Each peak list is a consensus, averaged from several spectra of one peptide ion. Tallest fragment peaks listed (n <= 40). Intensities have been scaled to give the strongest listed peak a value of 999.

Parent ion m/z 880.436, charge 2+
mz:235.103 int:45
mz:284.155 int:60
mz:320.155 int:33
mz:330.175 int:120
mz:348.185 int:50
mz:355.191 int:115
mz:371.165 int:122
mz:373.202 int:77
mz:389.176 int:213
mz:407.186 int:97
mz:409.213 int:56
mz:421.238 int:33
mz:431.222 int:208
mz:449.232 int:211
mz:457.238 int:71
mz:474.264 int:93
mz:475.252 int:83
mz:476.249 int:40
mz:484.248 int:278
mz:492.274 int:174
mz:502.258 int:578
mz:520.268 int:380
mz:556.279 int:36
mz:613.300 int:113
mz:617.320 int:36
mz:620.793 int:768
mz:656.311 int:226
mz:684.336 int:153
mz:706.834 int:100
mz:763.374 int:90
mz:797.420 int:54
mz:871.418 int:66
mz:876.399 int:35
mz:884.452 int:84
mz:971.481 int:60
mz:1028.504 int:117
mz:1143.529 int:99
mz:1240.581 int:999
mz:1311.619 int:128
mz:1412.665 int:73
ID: FSITAPN[Deamidated]GSSIAGFYAR
Confidence in the match: confident, 99%
Modifications: deamidation on N7
Calculated mass: 1758.8577 Da
Explained intensity: 81%
Backbone bonds with an ion: 13 of 16
Ion assignments: 235.103 is b2, 330.175 is b3-H2O, 348.185 is b3, 373.202 is internal SITA, 409.213 is y3, 421.238 is a4, 431.222 is b4-H2O, 449.232 is b4, 492.274 is a5, 502.258 is b5-H2O, 520.268 is b5, 556.279 is y4, 613.300 is y5, 617.320 is b6, 620.793 is y12(2+), 656.311 is y13(2+), 684.336 is y6, 706.834 is y14(2+), 763.374 is y15(2+), 797.420 is y7, 871.418 is parent-H2O(2+), 876.399 is b9, 884.452 is y8, 971.481 is y9, 1028.504 is y10, 1143.529 is y11, 1240.581 is y12, 1311.619 is y13, 1412.665 is y14

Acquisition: The specimen is from Zea mays. Precursor fragmentation: CID.